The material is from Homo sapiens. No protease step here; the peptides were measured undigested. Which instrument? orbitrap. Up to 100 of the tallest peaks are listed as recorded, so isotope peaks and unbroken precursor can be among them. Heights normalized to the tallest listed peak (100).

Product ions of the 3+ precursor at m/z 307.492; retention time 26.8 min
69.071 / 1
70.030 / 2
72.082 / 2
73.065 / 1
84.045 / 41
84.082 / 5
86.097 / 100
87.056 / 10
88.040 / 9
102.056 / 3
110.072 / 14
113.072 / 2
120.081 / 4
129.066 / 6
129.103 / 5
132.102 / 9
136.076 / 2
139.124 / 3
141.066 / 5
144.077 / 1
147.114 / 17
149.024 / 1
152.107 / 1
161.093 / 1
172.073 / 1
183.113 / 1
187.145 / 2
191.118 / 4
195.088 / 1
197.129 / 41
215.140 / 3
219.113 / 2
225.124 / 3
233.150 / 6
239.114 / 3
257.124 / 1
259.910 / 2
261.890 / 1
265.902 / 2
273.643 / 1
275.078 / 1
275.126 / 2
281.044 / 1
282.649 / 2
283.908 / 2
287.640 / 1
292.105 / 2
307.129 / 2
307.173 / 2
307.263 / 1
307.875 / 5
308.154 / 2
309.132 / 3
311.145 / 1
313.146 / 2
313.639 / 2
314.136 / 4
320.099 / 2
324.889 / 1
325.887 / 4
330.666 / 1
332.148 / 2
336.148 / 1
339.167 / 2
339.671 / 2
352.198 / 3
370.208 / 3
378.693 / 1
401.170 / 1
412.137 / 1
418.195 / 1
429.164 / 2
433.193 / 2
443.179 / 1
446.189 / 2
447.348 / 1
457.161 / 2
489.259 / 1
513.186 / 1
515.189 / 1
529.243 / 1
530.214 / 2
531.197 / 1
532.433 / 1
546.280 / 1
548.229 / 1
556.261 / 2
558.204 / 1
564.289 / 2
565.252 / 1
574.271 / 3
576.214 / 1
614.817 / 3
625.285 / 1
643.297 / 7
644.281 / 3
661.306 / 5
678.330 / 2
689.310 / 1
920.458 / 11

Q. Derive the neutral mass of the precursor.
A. It comes to 919.454 Da, via (m/z − 1.00728) × 3.

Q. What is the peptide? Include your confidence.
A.
* ELNGHHTL (high)

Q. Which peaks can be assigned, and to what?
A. 86.097 imm(L/I), 84.045 imm(E-H2O), 110.072 imm(H), 920.458 prec, 87.056 imm(N), 132.102 y1, 233.150 y2, 661.306 y6-NH3, 102.056 a1, 215.140 a2, 352.198 y3-H2O, 370.208 y3, 225.124 b2-H2O, 309.132 NGH internal, 446.189 NGHH internal, 282.649 y5++, 339.671 y6++, 678.330 y6, 433.193 GHHT internal, 564.289 y5, 339.167 b3-H2O, 332.148 GHH internal, 330.666 y6-H2O++, 336.148 b6-NH3++, 273.643 y5-H2O++, 489.259 y4-H2O, 546.280 y5-H2O

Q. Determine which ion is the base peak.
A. For m/z 86.097, the assignment is imm(L/I): the immonium ion of leucine or isoleucine.

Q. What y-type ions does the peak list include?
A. y1, y2, y3, y5 and y6.

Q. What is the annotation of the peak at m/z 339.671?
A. m/z 339.671 corresponds to y6++, i.e. the last 6 residues (NGHHTL), charge 2+.

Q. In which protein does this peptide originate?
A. Ubiquitin-associated protein 1 (UBAP1, Q9NZ09), residues 312 to 319.